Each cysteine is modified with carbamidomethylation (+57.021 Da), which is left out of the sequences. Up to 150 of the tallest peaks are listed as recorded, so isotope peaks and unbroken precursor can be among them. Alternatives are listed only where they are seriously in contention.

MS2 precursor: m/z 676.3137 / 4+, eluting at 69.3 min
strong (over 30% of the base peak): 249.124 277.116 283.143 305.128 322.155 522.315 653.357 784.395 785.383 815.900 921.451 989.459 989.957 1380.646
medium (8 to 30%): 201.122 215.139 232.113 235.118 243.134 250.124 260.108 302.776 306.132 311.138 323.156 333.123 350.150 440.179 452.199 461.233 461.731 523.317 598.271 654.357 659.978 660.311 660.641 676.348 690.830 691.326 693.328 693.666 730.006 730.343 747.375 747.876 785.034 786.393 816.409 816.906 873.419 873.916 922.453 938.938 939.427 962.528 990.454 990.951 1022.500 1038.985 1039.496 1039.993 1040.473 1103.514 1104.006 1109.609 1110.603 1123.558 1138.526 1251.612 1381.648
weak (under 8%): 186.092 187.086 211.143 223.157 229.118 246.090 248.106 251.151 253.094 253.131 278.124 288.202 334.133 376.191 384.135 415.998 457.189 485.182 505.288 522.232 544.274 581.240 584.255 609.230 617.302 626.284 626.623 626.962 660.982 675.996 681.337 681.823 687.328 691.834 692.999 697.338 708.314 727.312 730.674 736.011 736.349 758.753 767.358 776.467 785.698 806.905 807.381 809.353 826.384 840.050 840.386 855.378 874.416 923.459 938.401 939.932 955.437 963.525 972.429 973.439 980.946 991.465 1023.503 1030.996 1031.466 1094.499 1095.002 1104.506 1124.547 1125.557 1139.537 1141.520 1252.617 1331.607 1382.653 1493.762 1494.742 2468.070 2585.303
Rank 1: WYFEVTMDHIEQTTHMMPHLR (almost certain, 99%)
Mods: none | Intensity explained: 70% | Stretches of unproven order: W1-Y2, P18-H19, L20-R21
Peak assignments: 288.202: y2; 522.315: y4; 653.357: y5; 784.395: y6; 921.451: y7; 461.233: y7++; 1022.500: y8; 1123.558: y9; 1251.612: y10; 1380.646: y11; 690.830: y11++; 1493.762: y12; 747.375: y12++; 815.900: y13++; 544.274: y13+++; 873.419: y14++; 938.938: y15++; 626.284: y15+++; 989.459: y16++; 659.978: y16+++; 1038.985: y17++; 692.999: y17+++; 1103.514: y18++; 736.011: y18+++; 785.034: y19+++; 350.150: b2; 826.384: b6; 505.288: y4-NH3; 767.358: y6-NH3; 617.302: y10-H2O++; 681.823: y11-H2O++; 806.905: y13-H2O++; 807.381: y13-NH3++; 980.946: y16-NH3++; 1094.499: y18-H2O++; 1095.002: y18-NH3++; 322.155: a2; 201.122: VT internal; 215.139: IE-CO internal; 223.157: HI-CO internal; 229.118: EV internal; 235.118: PH internal; 243.134: IE internal; 249.124: FE-CO internal; 251.151: HI internal; 253.094: DH internal; 277.116: FE internal; 283.143: YF-CO internal; 311.138: YF internal; 384.135: MDH internal; 440.179: YFE internal; 485.182: TMDH internal; 323.156: a2 M+1; 461.731: y7++ M+1; 523.317: y4 M+1; 626.623: y15+++ M+1; 626.962: y15+++ M+2; 654.357: y5 M+1; 660.311: y16+++ M+1; 660.641: y16+++ M+2; 660.982: y16+++ M+3; 691.326: y11++ M+1; 691.834: y11++ M+2; 736.349: y18+++ M+1; 747.876: y12++ M+1; 816.409: y13++ M+1; 816.906: y13++ M+2; 873.916: y14++ M+1; 874.416: y14++ M+2; 922.453: y7 M+1; 923.459: y7 M+2; 989.957: y16++ M+1; 990.454: y16++ M+2; 990.951: y16++ M+3; 1023.503: y8 M+1; 1039.496: y17++ M+1; 1039.993: y17++ M+2; 1104.006: y18++ M+1; 1104.506: y18++ M+2; 1252.617: y10 M+1; 1381.648: y11 M+1; 1382.653: y11 M+2

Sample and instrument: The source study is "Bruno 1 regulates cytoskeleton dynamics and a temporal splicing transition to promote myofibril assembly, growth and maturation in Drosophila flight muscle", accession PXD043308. Material from Drosophila melanogaster was analysed. Sample conditions: material: flight muscle. The digesting enzyme was trypsin. The spectra come from Q Exactive HF, and fragmentation was by HCD.